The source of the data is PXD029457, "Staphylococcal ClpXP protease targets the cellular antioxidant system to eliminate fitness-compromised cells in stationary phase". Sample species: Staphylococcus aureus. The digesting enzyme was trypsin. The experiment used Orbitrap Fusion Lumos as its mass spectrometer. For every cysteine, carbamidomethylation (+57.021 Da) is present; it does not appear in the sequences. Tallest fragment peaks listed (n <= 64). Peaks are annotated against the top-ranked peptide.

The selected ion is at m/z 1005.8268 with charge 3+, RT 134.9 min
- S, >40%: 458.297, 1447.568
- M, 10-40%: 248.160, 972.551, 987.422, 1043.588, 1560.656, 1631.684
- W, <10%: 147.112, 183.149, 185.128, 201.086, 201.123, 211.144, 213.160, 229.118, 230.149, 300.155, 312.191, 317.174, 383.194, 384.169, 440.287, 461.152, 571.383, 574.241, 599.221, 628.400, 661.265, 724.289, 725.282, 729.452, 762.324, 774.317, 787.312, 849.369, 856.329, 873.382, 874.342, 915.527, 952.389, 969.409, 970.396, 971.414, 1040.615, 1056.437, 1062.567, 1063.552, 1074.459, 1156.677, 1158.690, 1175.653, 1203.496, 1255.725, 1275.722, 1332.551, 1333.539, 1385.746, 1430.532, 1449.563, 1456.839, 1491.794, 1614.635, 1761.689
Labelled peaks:
147.112,y1
248.160,y2
458.297,y4
571.383,y5
628.400,y6
729.452,y7
915.527,y8
972.551,y9
1043.588,y10
1156.677,y11
1255.725,y12
599.221,b6
787.312,b8
874.342,b9
987.422,b10
1074.459,b11
1203.496,b12
1332.551,b13
1447.568,b14
1560.656,b15
1631.684,b16
230.149,y2-H2O
440.287,y4-H2O
1062.567,y20-H2O 2+
856.329,b9-H2O
969.409,b10-H2O
970.396,b10-NH3
1056.437,b11-H2O
1430.532,b14-NH3
1614.635,b16-NH3
183.149,int IP-CO
185.128,int IA
201.086,int AE
201.123,int SL
211.144,int IP
213.160,int VI
229.118,int DI
300.155,int DIA
312.191,int PLT
461.152,int SEED
Peptide: NAQN[-17.0265]GMSTSLSEEDIAEVIAGWTGIPLTK
Certainty: 35%
Also possible: N[-17.0265]AQNGMSTSLSEEDIAEVIAGWTGIPLTK, 25%; NAQ[-17.0265]NGMSTSLSEEDIAEVIAGWTGIPLTK, 10%
Precursor neutral mass: 3014.459 Da